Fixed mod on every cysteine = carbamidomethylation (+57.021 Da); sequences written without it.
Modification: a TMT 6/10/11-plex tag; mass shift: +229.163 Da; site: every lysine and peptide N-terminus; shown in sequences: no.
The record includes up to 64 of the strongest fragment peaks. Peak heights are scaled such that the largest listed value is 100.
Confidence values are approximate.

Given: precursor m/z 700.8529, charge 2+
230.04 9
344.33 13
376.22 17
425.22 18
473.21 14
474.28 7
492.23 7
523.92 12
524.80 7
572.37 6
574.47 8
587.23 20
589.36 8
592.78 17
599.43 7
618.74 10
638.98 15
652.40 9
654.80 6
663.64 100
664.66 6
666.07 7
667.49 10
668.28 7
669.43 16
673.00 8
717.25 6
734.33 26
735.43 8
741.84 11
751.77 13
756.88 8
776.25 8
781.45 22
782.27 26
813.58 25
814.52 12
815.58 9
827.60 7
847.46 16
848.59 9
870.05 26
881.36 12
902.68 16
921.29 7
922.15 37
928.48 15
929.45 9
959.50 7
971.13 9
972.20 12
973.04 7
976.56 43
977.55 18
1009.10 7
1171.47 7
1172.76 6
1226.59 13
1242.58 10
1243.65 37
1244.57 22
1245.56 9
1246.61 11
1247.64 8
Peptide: NENFIEYSR (confident)
Modifications: only the fixed ones
Chemical formula: C59[13C]4H94N15[15N]O20
Precursor error: -1.6 ppm
Matched intensity: 27%
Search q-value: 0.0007
Organism: Pelagomonas calceolata
Neutral mass: 1399.691 Da
Ions assigned: 425.22 y3; 667.49 y5; 928.48 y7; 344.33 b1; 473.21 b2; 587.23 b3; 734.33 b4; 847.46 b5; 976.56 b6; 1226.59 b8; 717.25 b4-NH3; 959.50 b6-NH3; 735.43 b4 13C; 848.59 b5 13C; 929.45 y7 13C; 977.55 b6 13C

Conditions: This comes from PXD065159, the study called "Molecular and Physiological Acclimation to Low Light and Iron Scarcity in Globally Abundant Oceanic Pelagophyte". The sample comes from Pelagomonas calceolata. Recorded for this sample: strain: CCMP1756; material: cells; medium: Aquil synthetic seawater; mixed conditions: iron replete, deplete and resupply at high and low light, day and night, plus pooled reference; fraction: 3. The sample was digested using trypsin. Instrument used: LTQ Orbitrap Velos. Fragmentation used: CID. Expect fragment mass errors of up to 0.5 m/z.